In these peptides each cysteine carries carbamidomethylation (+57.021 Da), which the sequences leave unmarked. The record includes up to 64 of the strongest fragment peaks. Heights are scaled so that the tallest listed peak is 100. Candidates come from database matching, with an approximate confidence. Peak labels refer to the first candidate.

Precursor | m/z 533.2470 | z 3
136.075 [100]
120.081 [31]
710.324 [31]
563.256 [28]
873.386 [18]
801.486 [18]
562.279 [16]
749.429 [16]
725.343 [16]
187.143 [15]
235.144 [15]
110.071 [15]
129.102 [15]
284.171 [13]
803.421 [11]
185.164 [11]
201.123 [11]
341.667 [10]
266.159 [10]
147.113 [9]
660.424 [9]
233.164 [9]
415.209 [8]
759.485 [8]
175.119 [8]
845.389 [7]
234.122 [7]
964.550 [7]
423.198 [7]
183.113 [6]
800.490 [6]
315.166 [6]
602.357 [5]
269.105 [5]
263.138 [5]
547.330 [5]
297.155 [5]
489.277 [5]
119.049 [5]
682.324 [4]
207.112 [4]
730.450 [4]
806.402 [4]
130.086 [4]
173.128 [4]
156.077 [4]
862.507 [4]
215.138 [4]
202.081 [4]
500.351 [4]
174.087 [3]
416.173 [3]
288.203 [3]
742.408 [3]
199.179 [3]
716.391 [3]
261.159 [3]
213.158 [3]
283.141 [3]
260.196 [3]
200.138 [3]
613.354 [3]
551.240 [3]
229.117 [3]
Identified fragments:
mz,ion
147.113,y1
284.171,y2
415.209,y3
562.279,y4
725.343,y5
563.256,b5
710.324,b6
873.386,b7
129.102,y1-H2O
130.086,y1-NH3
266.159,y2-H2O
207.112,a2
845.389,a7
269.105,int. MH
416.173,int. FMH
110.071,immonium H
120.081,immonium F
136.075,immonium Y
Matches:
- SFRGDFYYFMHK (very high, 99%)
Modified residues: none | Molecular formula: C77H100N18O18S | Monoisotopic mass: 1596.7184 Da | Precursor mass error: +0.5 ppm | Intensity explained: 54% | Cleavages seen: 7 of 11 | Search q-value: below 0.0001 | Neutral mass: 1596.719 Da | Stretches of unproven order: S1-D5

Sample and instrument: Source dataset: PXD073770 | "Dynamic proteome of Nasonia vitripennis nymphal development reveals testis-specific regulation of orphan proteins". Taxon: Nasonia vitripennis. The sample was digested using trypsin. Which instrument? Q Exactive HF.